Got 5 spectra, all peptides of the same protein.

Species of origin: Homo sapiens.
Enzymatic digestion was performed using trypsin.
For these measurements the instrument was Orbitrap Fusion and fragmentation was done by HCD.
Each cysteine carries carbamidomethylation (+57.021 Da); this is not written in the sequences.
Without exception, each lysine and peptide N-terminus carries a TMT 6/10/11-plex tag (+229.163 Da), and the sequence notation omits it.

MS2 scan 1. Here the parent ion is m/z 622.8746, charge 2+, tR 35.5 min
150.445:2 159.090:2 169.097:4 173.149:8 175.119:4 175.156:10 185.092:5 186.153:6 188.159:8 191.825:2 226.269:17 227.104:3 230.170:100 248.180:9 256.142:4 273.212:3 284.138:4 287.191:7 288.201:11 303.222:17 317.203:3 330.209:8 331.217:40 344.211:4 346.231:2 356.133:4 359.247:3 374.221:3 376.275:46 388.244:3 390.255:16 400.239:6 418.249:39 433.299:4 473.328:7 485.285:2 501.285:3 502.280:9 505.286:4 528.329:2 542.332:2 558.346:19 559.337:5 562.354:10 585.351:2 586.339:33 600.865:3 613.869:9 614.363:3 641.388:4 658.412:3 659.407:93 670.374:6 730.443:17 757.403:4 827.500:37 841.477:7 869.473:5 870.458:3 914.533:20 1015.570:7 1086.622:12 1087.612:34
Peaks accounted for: 159.090 imm W; 169.097 internal PA; 185.092 internal SP; 230.170 whole tag; 256.142 internal PW-CO; 284.138 internal PW; 303.222 a1+; 331.217 b1+; 359.247 y1-NH3+; 376.275 y1+; 390.255 a2+; 400.239 b2-H2O+; 418.249 b2+; 558.346 a4+; 562.354 y2+; 586.339 b4+; 613.869 p-H2O++; 614.363 p-NH3++; 659.407 y3+; 730.443 y4+; 827.500 y5+; 841.477 a6+; 869.473 b6+; 914.533 y6+
Peptide matches:
1. TSPAPWK (confidence 0.99)

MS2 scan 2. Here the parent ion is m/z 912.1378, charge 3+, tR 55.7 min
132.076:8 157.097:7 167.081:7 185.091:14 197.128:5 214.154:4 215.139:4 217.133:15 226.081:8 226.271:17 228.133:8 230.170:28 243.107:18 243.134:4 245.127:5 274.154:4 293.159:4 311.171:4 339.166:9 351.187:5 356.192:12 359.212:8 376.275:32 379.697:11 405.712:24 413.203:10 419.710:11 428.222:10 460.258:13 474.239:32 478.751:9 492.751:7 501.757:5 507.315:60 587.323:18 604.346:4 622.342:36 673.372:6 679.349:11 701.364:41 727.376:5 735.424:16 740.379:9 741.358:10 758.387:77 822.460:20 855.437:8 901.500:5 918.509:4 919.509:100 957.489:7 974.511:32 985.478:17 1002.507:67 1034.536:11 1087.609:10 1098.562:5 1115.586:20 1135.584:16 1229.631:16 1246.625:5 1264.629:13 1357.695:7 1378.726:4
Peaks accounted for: 157.097 internal PS-CO; 167.081 internal PS-H2O; 185.091 internal PS; 215.139 internal LE-CO; 217.133 internal PF-CO; 228.133 internal LN; 230.170 whole tag; 243.107 internal NQ; 243.134 internal LE; 245.127 internal PF; 356.192 internal LNQ; 359.212 b1+; 376.275 y1+; 413.203 internal DPSL; 460.258 y6++; 474.239 b2+; 507.315 y2+; 587.323 b3+; 622.342 y3+; 673.372 a4+; 701.364 b4+; 735.424 y4+; 740.379 b5-H2O+; 741.358 b5-NH3+; 758.387 b5+; 822.460 y5+; 855.437 b6+; 901.500 y6-H2O+; 919.509 y6+; 974.511 a7+; 985.478 b7-NH3+; 1002.507 b7+; 1034.536 y7+; 1098.562 b8-NH3+; 1115.586 b8+; 1135.584 y8+; 1229.631 b9+; 1246.625 y9-H2O+; 1264.629 y9+; 1357.695 b10+
Peptide matches:
1. EDLNGPFLNQLETDPSLDMK (confidence 0.99)

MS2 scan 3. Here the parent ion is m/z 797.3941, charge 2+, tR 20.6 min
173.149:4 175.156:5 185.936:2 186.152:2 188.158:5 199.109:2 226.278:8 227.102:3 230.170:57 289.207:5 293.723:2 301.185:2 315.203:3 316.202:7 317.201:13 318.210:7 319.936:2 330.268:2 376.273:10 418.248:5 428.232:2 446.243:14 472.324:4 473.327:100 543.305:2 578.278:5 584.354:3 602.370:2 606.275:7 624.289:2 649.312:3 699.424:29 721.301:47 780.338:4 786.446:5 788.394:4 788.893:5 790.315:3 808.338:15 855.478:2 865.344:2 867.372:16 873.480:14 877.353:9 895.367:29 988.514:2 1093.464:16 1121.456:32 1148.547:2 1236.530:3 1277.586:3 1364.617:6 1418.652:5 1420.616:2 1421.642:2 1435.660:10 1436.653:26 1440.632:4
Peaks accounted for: 199.109 internal PE-CO; 227.102 internal PE; 230.170 whole tag; 289.207 a1+; 317.201 b1+; 376.273 y1+; 418.248 a2+; 428.232 b2-H2O+; 446.243 b2+; 473.327 y2+; 578.278 a3+; 584.354 y3-H2O+; 602.370 y3+; 606.275 b3+; 699.424 y4+; 721.301 b4+; 780.338 a5+; 786.446 y5+; 788.394 p-H2O++; 788.893 p-H2O++ isotope; 790.315 b5-H2O+; 808.338 b5+; 855.478 y6-H2O+; 867.372 a6+; 873.480 y6+; 877.353 b6-H2O+; 895.367 b6+; 988.514 y7+; 1093.464 a8+; 1121.456 b8+; 1148.547 y8+; 1277.586 y9+
Peptide matches:
1. SECDSSPEPK (confidence 0.99)

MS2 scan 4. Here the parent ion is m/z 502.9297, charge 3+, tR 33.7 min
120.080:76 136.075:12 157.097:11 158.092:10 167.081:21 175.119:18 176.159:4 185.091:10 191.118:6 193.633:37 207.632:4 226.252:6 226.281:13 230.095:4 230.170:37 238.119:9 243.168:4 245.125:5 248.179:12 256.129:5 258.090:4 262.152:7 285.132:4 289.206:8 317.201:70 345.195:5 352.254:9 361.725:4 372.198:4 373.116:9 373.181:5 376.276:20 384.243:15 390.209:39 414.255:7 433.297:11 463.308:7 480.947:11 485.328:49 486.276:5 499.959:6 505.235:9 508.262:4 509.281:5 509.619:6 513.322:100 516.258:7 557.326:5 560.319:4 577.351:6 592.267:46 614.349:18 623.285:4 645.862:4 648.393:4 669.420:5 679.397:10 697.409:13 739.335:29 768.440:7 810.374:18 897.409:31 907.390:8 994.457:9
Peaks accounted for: 120.080 imm F; 157.097 internal PS-CO; 158.092 y1-NH3+; 167.081 internal PS-H2O; 175.119 y1+; 185.091 internal PS; 230.170 whole tag; 238.119 internal PSA-H2O; 245.125 y2-NH3+; 256.129 internal PSA; 262.152 y2+; 289.206 a1+; 317.201 b1+; 372.198 y3-H2O+; 373.181 y3-NH3+; 390.209 y3+; 414.255 b2+; 485.328 a3+; 505.235 y4+; 513.322 b3+; 592.267 y5+; 679.397 b5-H2O+; 697.409 b5+; 739.335 y6+; 768.440 b6+; 810.374 y7+; 897.409 y8+; 994.457 y9+
Peptide matches:
1. SPVPSAFSDQSR (confidence 0.99)

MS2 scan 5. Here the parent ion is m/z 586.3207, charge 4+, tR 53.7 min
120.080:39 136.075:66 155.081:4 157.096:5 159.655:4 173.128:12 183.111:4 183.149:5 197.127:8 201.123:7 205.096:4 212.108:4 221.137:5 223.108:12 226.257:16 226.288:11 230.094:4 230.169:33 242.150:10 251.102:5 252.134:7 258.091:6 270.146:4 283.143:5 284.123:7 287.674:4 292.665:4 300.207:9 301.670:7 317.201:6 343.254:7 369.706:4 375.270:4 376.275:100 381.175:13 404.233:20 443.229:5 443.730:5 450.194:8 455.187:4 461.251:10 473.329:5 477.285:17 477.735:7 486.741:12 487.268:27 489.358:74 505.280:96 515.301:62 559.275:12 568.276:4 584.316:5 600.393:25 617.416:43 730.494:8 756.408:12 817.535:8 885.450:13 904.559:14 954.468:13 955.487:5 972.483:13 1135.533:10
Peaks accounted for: 120.080 imm F; 136.075 imm Y; 155.081 internal PG; 157.096 internal GV; 173.128 internal SL-CO; 183.111 internal SL-H2O; 201.123 internal SL; 205.096 internal FG; 223.108 internal SY-CO; 230.169 whole tag; 242.150 internal LQ; 251.102 internal SY; 252.134 internal PPG; 284.123 internal PGE; 317.201 b1+; 376.275 y1+; 381.175 internal PPGE; 404.233 b2+; 477.285 a3+; 487.268 b3-H2O+; 489.358 y2+; 505.280 b3+; 584.316 b4-H2O+; 600.393 y3-NH3+; 617.416 y3+; 730.494 y4+; 756.408 b6+; 817.535 y5+; 885.450 b7+; 904.559 y6+; 954.468 b8-H2O+; 972.483 b8+; 1135.533 b9+
Peptide matches:
1. SSTPPGESYFGVSSLQLK (confidence 0.99)

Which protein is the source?
Serine/arginine repetitive matrix protein 2 (SRRM2, Q9UQ35).